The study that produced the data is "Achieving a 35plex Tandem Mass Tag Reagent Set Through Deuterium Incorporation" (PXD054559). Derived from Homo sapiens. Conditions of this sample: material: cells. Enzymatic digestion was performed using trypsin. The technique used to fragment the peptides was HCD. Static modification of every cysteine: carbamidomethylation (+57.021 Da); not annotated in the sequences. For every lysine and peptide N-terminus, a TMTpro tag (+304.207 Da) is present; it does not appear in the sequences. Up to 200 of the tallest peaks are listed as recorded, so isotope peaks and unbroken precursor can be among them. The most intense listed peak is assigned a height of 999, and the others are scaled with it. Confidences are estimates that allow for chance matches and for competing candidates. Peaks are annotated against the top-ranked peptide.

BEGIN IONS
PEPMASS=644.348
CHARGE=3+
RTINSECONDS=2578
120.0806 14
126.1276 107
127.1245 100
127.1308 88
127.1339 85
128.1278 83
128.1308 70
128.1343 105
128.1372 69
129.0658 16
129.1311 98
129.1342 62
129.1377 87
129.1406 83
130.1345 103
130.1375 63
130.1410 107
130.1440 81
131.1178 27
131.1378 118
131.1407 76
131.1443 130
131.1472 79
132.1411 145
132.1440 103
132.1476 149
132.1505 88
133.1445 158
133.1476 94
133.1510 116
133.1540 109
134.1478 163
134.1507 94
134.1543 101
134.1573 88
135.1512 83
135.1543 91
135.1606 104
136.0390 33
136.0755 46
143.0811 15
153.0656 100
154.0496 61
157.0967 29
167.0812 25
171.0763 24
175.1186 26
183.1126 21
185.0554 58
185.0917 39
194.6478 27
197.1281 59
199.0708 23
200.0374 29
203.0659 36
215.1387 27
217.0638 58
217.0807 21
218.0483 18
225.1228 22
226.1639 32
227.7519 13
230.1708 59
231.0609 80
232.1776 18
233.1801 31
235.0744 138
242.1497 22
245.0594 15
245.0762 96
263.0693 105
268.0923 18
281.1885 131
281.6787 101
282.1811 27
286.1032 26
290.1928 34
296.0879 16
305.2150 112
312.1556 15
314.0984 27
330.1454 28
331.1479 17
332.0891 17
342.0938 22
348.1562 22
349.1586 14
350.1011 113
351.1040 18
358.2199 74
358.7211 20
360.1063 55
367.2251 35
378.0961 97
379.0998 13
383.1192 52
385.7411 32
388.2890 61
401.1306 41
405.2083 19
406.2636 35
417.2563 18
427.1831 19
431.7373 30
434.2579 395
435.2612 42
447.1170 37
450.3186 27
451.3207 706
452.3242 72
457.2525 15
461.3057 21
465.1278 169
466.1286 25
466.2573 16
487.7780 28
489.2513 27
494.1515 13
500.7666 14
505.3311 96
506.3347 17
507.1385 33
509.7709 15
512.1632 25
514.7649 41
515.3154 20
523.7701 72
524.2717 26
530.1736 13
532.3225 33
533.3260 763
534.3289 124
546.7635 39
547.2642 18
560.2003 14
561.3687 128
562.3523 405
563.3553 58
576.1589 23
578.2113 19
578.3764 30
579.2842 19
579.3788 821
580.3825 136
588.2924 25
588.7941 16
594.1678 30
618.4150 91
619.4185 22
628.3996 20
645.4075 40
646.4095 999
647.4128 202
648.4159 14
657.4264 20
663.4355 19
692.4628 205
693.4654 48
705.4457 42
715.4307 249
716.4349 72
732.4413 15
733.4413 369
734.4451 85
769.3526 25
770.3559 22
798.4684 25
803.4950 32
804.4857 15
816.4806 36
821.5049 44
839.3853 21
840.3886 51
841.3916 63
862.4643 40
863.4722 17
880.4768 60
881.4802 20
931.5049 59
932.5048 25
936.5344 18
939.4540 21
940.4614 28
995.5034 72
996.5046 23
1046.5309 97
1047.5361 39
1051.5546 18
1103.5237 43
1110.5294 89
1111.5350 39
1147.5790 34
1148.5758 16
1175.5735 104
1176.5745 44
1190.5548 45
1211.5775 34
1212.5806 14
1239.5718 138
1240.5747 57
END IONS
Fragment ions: tag reporter = 126.1276 | tag reporter = 127.1245 | tag reporter = 127.1308 | tag reporter = 127.1339 | tag reporter = 128.1278 | tag reporter = 128.1308 | tag reporter = 128.1343 | tag reporter = 128.1372 | tag reporter = 129.1311 | tag reporter = 129.1342 | tag reporter = 129.1377 | tag reporter = 129.1406 | tag reporter = 130.1345 | tag reporter = 130.1375 | tag reporter = 130.1410 | tag reporter = 130.1440 | tag reporter = 131.1378 | tag reporter = 131.1407 | tag reporter = 131.1443 | tag reporter = 131.1472 | tag reporter = 132.1411 | tag reporter = 132.1440 | tag reporter = 132.1476 | tag reporter = 132.1505 | tag reporter = 133.1445 | tag reporter = 133.1476 | tag reporter = 133.1510 | tag reporter = 133.1540 | tag reporter = 134.1478 | tag reporter = 134.1507 | tag reporter = 134.1543 | tag reporter = 134.1573 | tag reporter = 135.1512 | tag reporter = 135.1543 | tag reporter = 135.1606 | internal DD-CO = 203.0659 | internal SM(+15.99)-H2O = 217.0638 | internal DE-CO = 217.0807 | y1++ = 226.1639 | internal DD = 231.0609 | internal SM(+15.99) = 235.0744 | internal IQ = 242.1497 | internal DE = 245.0762 | internal M(+15.99)D = 263.0693 | y2-NH3++ = 281.6787 | y2-NH3++ M+1 = 282.1811 | y2++ = 290.1928 | whole tag = 305.2150 | internal LSM(+15.99)-H2O = 330.1454 | internal SM(+15.99)D-H2O = 332.0891 | internal DDE-H2O = 342.0938 | internal LSM(+15.99) = 348.1562 | internal SM(+15.99)D = 350.1011 | internal SM(+15.99)D M+1 = 351.1040 | internal DDE = 360.1063 | internal M(+15.99)DD = 378.0961 | internal M(+15.99)DD M+1 = 379.0998 | a1 = 406.2636 | b1 = 434.2579 | b1 M+1 = 435.2612 | y1 = 451.3207 | y1 M+1 = 452.3242 | internal SM(+15.99)DD = 465.1278 | internal SM(+15.99)DD M+1 = 466.1286 | a2 = 505.3311 | a2 M+1 = 506.3347 | internal M(+15.99)DDE = 507.1385 | b2-H2O = 515.3154 | b2 = 533.3260 | b2 M+1 = 534.3289 | y2-H2O = 561.3687 | y2-NH3 = 562.3523 | y2-NH3 M+1 = 563.3553 | y2 = 579.3788 | y2 M+1 = 580.3825 | a3 = 618.4150 | a3 M+1 = 619.4185 | b3-H2O = 628.3996 | b3 = 646.4095 | b3 M+1 = 647.4128 | b3 M+2 = 648.4159 | y3 = 692.4628 | y3 M+1 = 693.4654 | a4 = 705.4457 | b4-H2O = 715.4307 | b4-H2O M+1 = 716.4349 | b4 = 733.4413 | b4 M+1 = 734.4451 | y4-H2O = 803.4950 | y4-NH3 = 804.4857 | b5-CH4SO = 816.4806 | y4 = 821.5049 | b5-H2O = 862.4643 | b5-H2O M+1 = 863.4722 | b5 = 880.4768 | b5 M+1 = 881.4802 | b6-CH4SO = 931.5049 | b6-CH4SO M+1 = 932.5048 | y5 = 936.5344 | b6 = 995.5034 | b6 M+1 = 996.5046 | b7-CH4SO = 1046.5309 | b7-CH4SO M+1 = 1047.5361 | y6 = 1051.5546 | b7 = 1110.5294 | b7 M+1 = 1111.5350 | b8-CH4SO = 1175.5735 | b8-CH4SO M+1 = 1176.5745 | a8 = 1211.5775 | a8 M+1 = 1212.5806 | b8 = 1239.5718 | b8 M+1 = 1240.5747
Peptide call: EVLSM(+15.99)DDEIQK
Estimated probability: 99%
Mods: oxidation on M5; Calculated monoisotopic mass: 1930.0214 Da; From protein: Glutamine--fructose-6-phosphate aminotransferase [isomerizing] 1 (GFPT1, Q06210); Protein positions: 537-547; Protein's organism: Homo sapiens; Neutral mass: 1930.022 Da; Order not shown by the fragments: none